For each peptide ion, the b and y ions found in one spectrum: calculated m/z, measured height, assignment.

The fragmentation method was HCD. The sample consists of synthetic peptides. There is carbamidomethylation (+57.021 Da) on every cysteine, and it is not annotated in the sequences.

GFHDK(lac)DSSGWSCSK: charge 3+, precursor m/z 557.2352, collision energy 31
147.113		562 <y1+>
205.097		42 <b2+>
234.145		572 <y2+>
342.156		481 <b3+>
386.667		282 <b6++>
406.174		99 <y7++>
430.183		194 <b7++>
457.183		414 <b4+>
502.209		72 <b9++>
657.299		381 <b5+>
724.308		1000 <y6+>
772.326		492 <b6+>
859.358		82 <b7+>
898.372		372 <y8+>
1003.412		144 <b9+>

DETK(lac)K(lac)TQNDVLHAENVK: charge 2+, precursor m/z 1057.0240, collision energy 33
147.113		537 <y1+>
245.077		1000 <b2+>
360.224		360 <y3+>
546.241		254 <b4+>
560.304		676 <y5+>
697.363		770 <y6+>
810.447		422 <y7+>
847.404		313 <b6+>
1024.542		285 <y9+>
1266.644		326 <y11+>
1367.691		956 <y12+>
1567.807		425 <y13+>

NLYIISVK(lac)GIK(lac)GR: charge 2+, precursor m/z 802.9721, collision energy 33
175.119		43 <y1+>
228.134		332 <b2+>
232.140		123 <y2+>
391.198		879 <b3+>
401.743		11 <y6++>
432.257		127 <y3+>
451.277		6 <y7++>
494.793		4 <y8++>
504.282		162 <b4+>
545.341		44 <y4+>
551.335		4 <y9++>
602.362		402 <y5+>
617.366		26 <b5+>
704.398		14 <b6+>
802.478		413 <y6+>
803.466		144 <b7+>
901.547		219 <y7+>
988.579		1000 <y8+>
1003.582		4 <b8+>
1060.604		7 <b9+>
1101.663		897 <y9+>
1214.747		514 <y10+>
1377.810		275 <y11+>

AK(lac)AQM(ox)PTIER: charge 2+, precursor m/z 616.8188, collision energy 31
175.119		238 <y1+>
272.160		815 <b2+>
304.162		117 <y2+>
308.177		36 <y5++>
343.198		351 <b3+>
381.694		21 <y6++>
445.724		12 <y7++>
465.242		11 <b8++>
471.256		62 <b4+>
481.242		26 <y8++>
518.293		32 <y4+>
581.300		88 <y9++>
615.346		1000 <y5+>
618.292		40 <b5+>
762.381		295 <y6+>
816.392		17 <b7+>
890.440		269 <y7+>
961.477		782 <y8+>